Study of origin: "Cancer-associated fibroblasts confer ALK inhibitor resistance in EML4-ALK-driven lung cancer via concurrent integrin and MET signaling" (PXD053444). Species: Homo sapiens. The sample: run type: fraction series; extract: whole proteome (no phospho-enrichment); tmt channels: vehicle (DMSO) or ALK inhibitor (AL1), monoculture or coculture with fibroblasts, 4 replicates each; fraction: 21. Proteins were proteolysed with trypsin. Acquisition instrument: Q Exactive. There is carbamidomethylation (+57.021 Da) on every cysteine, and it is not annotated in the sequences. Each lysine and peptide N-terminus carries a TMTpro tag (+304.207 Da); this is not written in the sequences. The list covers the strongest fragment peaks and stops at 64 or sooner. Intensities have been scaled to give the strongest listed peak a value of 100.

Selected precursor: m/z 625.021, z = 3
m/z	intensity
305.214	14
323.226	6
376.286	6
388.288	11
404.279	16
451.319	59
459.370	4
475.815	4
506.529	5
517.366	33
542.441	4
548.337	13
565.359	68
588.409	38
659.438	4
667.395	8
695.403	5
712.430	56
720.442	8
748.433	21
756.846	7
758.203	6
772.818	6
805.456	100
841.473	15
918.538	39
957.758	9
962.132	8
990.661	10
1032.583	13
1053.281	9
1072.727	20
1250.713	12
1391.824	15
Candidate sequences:
1. VLACGLNEFNK | confident
PTMs: only the fixed ones
Formula: C71[13C]14H139N17[15N]4O23S
Calculated monoisotopic mass: 1872.0424 Da
Explained intensity: 77%
Protein match: Serine/threonine-protein kinase Nek9 (NEK9, Q8TD19)
Protein positions: 553-563
Precursor neutral mass: 1872.041 Da
Peak annotations:
305.214	14	tag ion
323.226	6	unknown
376.286	6	a1
388.288	11	unknown
404.279	16	b1
451.319	59	y1
459.370	4	unknown
475.815	4	unknown
506.529	5	unknown
517.366	33	b2
542.441	4	unknown
548.337	13	y2-NH3
565.359	68	y2
588.409	38	b3
659.438	4	unknown
667.395	8	unknown
695.403	5	y3-NH3
712.430	56	y3
720.442	8	a4
748.433	21	b4
756.846	7	unknown
758.203	6	unknown
772.818	6	unknown
805.456	100	b5
841.473	15	y4
918.538	39	b6
957.758	9	unknown
962.132	8	unknown
990.661	10	unknown
1032.583	13	b7
1053.281	9	unknown
1072.727	20	unknown
1250.713	12	unknown
1391.824	15	unknown